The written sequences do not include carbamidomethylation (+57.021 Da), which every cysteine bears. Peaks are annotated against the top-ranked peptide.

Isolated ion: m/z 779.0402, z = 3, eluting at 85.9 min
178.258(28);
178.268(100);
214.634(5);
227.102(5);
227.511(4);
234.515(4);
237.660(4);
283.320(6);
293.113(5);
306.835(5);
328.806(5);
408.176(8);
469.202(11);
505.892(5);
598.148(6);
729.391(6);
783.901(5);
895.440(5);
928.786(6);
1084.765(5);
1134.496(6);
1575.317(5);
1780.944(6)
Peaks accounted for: 408.176 (y3) | 1134.496 (b12) | 293.113 (y2-H2O)
Peptide: EGQGSSAVGFDVPQQDVILPEY (prob. 60%) / none of these (prob. 40%)
Precursor neutral mass: 2334.099 Da

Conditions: The sample: organism: Papio (baboon). The peptides come from proteins digested with trypsin. Which instrument and fragmentation? Orbitrap Fusion Lumos and HCD.